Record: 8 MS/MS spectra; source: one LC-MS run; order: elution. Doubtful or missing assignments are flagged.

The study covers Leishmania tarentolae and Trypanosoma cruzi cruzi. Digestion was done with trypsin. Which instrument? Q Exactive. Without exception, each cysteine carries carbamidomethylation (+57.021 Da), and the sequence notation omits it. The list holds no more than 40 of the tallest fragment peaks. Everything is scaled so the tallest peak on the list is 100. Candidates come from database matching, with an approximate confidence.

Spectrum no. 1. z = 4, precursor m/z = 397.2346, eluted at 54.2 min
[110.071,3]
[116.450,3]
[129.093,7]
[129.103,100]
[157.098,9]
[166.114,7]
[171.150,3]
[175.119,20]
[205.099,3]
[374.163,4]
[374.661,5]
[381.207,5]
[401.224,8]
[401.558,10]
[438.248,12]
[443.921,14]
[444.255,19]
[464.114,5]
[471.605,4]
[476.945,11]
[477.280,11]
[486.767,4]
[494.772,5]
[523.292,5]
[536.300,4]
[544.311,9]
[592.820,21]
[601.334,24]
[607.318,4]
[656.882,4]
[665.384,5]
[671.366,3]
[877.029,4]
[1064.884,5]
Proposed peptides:
* GVVKNVARPFGERR with an M+1 precursor, probability 0.99
Identified fragments: 129.103 -> a2; 601.334 -> y10^2+; 592.820 -> y10-17^2+; 175.119 -> y1; 444.255 -> y11^3+ isotope; 443.921 -> y11^3+; 477.280 -> y12^3+ isotope; 476.945 -> y12^3+; 401.558 -> y10^3+ isotope; 544.311 -> y9^2+; 157.098 -> b2; 401.224 -> y10^3+; 166.114 -> y2^2+; 381.207 -> y6^2+; 494.772 -> y8^2+; 665.384 -> y11^2+; 205.099 -> int. FG

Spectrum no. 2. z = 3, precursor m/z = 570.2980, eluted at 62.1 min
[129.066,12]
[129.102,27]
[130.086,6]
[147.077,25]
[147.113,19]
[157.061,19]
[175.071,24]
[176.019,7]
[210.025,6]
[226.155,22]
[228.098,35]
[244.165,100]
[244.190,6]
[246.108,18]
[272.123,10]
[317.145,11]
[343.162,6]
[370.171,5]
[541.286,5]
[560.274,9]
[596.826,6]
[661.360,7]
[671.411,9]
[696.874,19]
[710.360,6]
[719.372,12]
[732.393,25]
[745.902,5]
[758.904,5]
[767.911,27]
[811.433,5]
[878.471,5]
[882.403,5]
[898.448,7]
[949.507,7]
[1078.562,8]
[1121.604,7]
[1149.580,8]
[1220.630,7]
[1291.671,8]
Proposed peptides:
* SSAAAEAAQTKVQSIPK, carrying a sodium ion in place of a proton (+21.982 Da) at an undetermined site, probability 0.90
Identified fragments: 244.165 -> y2; 228.098 -> b3-18; 129.102 -> y1-18; 767.911 -> y15^2+; 732.393 -> y14^2+; 147.077 -> a2; 175.071 -> b2; 226.155 -> y2-18; 696.874 -> y13^2+; 147.113 -> y1; 157.061 -> b2-18; 246.108 -> b3; 317.145 -> b4; 671.411 -> y6; 560.274 -> b12-18^2+; 661.360 -> y12^2+; 130.086 -> y1-17; 370.171 -> b5-18; 541.286 -> y16^3+; 811.433 -> y16^2+; 758.904 -> y15-18^2+

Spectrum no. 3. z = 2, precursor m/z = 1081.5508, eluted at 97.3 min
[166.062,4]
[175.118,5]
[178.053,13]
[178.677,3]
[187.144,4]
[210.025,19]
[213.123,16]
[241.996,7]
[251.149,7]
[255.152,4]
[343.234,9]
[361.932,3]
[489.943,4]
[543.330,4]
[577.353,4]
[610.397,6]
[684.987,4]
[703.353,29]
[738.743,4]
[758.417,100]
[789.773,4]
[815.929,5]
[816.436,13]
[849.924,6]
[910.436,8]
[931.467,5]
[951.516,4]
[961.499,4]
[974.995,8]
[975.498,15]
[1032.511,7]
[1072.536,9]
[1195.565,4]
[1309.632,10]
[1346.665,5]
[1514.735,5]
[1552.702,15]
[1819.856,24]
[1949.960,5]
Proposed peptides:
* KLTPAVNENYTDIPVSNMR, probability 0.99
Identified fragments: 703.353 -> y6; 1819.856 -> y16; 1552.702 -> y13; 816.436 -> y7; 1309.632 -> y11; 1072.536 -> precursor-18^2+; 343.234 -> b3; 910.436 -> y16^2+; 1032.511 -> y9; 610.397 -> b6; 175.118 -> y1; 931.467 -> y8; 1346.665 -> b12; 1195.565 -> y10

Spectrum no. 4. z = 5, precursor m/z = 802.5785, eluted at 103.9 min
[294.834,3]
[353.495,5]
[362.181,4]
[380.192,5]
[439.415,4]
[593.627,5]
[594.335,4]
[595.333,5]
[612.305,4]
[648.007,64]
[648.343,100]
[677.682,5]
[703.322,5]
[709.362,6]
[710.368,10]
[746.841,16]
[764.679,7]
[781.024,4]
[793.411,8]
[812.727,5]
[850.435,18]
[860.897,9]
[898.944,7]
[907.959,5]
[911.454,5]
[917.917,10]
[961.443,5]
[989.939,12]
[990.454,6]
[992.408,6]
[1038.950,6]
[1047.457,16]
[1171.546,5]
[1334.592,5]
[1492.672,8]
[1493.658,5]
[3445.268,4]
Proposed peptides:
* ELHQLLGRPHGFEANNTDGSNDISAYEMTTDQRYK with an M+1 precursor, probability 0.85
* none of these, probability 0.15
Identified fragments: 850.435 -> b15^2+; 746.841 -> y12^2+; 1047.457 -> y18^2+; 989.939 -> y17^2+; 710.368 -> y5 isotope; 917.917 -> y15^2+; 860.897 -> y14^2+; 793.411 -> b14^2+; 1492.672 -> y12; 898.944 -> b16-17^2+; 1038.950 -> y18-17^2+; 709.362 -> y5; 1171.546 -> y9; 1334.592 -> y10; 911.454 -> y7; 595.333 -> y4 isotope; 703.322 -> y11^2+; 380.192 -> b3; 961.443 -> y16^2+; 594.335 -> y4; 362.181 -> b3-18

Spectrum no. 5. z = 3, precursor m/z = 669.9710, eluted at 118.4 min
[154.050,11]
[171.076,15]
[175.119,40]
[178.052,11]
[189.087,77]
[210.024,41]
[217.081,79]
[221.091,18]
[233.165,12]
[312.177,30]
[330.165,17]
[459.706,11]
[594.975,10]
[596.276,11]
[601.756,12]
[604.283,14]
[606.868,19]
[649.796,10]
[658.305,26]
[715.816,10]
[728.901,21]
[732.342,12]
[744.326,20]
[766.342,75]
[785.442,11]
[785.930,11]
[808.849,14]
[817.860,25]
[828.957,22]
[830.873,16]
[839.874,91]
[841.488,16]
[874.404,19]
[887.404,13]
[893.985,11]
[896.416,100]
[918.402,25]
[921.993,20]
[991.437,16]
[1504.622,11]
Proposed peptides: unknown

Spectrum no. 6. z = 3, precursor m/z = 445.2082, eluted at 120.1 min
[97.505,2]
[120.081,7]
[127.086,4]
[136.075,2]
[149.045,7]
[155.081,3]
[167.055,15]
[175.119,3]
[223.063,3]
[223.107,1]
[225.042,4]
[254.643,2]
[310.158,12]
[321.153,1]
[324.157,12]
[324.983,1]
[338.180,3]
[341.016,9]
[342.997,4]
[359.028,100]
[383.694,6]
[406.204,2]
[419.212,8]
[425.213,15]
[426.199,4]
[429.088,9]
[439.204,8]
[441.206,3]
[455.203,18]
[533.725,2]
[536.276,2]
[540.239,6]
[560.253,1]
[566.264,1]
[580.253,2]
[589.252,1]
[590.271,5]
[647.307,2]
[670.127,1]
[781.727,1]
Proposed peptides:
* GPIVLEFDSYR + a calcium ion in place of two protons (+37.947 Da) (site open), probability 0.90
Identified fragments: 425.213 -> y3; 439.204 -> precursor-18^3+; 120.081 -> immonium F; 540.239 -> y4; 590.271 -> y9^2+; 127.086 -> a2; 426.199 -> y10^3+; 175.119 -> y1; 338.180 -> y2; 155.081 -> b2; 136.075 -> immonium Y; 533.725 -> y8^2+; 647.307 -> b6; 321.153 -> y2-17

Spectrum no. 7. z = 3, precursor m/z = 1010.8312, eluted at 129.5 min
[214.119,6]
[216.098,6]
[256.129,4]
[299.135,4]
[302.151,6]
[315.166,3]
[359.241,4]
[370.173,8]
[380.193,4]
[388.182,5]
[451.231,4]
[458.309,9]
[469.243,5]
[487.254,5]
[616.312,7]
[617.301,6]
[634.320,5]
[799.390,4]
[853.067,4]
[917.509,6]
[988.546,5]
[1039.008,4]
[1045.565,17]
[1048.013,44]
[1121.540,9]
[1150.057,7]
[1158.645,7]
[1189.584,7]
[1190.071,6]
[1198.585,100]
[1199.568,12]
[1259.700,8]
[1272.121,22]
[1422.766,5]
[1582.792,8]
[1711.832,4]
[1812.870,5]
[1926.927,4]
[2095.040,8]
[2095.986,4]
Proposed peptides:
* VNTTAFPGFPANTECYTLGASEKDVALR with an M+1 precursor, probability 0.99
Identified fragments: 1198.585 -> y22^2+; 1048.013 -> y19^2+; 1272.121 -> y23^2+; 1045.565 -> y10; 458.309 -> y4; 1121.540 -> y20^2+; 1259.700 -> y12; 1582.792 -> y14; 616.312 -> b6-18; 1158.645 -> y11; 1189.584 -> y22-18^2+; 1150.057 -> y21^2+; 917.509 -> y8; 1190.071 -> y22-17^2+; 214.119 -> b2; 216.098 -> int. NT; 302.151 -> int. FPG; 617.301 -> b6-17; 469.243 -> b5-18; 1812.870 -> y16; 487.254 -> b5; 988.546 -> y9; 388.182 -> int. NTTA; 1422.766 -> y13; 634.320 -> b6; 1711.832 -> y15; 1926.927 -> y17; 359.241 -> y3; 1039.008 -> y19-18^2+; 315.166 -> b3

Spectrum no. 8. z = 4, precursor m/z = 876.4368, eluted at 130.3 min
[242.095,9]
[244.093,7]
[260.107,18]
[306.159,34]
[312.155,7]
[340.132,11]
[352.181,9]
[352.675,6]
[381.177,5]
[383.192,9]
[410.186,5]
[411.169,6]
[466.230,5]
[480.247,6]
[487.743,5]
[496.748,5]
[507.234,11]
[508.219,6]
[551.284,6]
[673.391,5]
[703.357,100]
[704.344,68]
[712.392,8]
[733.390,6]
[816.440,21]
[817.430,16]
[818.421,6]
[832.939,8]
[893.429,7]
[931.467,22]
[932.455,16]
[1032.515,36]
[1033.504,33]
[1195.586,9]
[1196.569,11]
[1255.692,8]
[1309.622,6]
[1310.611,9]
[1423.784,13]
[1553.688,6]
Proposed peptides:
* QMPAPDVATVAATSKLTPAVN[+0.9840]ENYTDIPVSNMR, probability 0.50
* QMPAPDVATVAATSKLTPAVNEN[+0.9840]YTDIPVSNMR, probability 0.25
* none of these, probability 0.25
The site of the modification is ambiguous.
Identified fragments, assuming the first: 703.357 -> y6; 1032.515 -> y9; 306.159 -> y2; 931.467 -> y8; 816.440 -> y7; 260.107 -> b2; 507.234 -> y4; 340.132 -> b3-17; 1195.586 -> y10; 383.192 -> int. APDV; 242.095 -> b2-18; 352.181 -> y6^2+; 832.939 -> b17-18^2+; 312.155 -> int. PDV; 244.093 -> int. EN; 1309.622 -> y11; 508.219 -> b5-17; 1553.688 -> y13; 551.284 -> int. PAPDVA; 411.169 -> b4-17; 480.247 -> int. PAPDV; 381.177 -> int. PAPD; 410.186 -> b4-18